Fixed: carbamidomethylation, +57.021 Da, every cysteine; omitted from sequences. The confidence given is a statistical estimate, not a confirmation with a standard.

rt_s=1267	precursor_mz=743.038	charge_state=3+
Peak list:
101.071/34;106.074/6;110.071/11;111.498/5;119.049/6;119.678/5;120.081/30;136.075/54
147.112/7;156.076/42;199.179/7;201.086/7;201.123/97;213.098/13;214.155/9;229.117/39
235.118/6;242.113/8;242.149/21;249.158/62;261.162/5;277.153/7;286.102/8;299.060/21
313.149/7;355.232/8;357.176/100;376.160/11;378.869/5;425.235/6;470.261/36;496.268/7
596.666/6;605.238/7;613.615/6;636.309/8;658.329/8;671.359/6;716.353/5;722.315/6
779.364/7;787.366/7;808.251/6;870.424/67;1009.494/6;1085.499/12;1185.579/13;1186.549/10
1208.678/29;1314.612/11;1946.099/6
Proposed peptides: {"DIQLIASTAETDVPHFIYGH": "99%"}
Formula: C101H151N25O32
Theoretical neutral mass: 2226.0957 Da
Backbone bonds with an ion: 11 of 19
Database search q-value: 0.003
Source protein: Uncharacterized abhydrolase domain-containing protein DDB_G0269086 (DDB_G0269086, Q55EQ3)
Residues: 85-104
Organism: Dictyostelium discoideum
Neutral mass: 2226.092 Da
Peptide ends: one end was not made by the enzyme
Annotation: y1 = 156.08; y2 = 213.10; y3 = 376.16; y5 = 636.31; y7 = 870.42; y10 = 1185.58; y11 = 1314.61; y14(2+) = 787.37; b2 = 229.12; b3 = 357.18; b4 = 470.26; a2 = 201.12; int(AE) = 201.09; int(IQ-CO) = 214.16; int(PH) = 235.12; int(IQ) = 242.15; int(IY-CO) = 249.16; int(IY) = 277.15; int(IQL) = 355.23; int(PHFIY) = 658.33; imm Q = 101.07; imm H = 110.07; imm F = 120.08; imm Y = 136.08

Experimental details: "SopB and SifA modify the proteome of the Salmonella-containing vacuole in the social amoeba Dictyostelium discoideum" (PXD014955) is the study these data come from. The study covers Dictyostelium discoideum and Salmonella enterica subsp. enterica serovar Typhimurium str. 14028S. Conditions of this sample: fraction: gel slice 2. The peptides come from proteins digested with trypsin. Fragmentation: HCD; instrument: Q Exactive.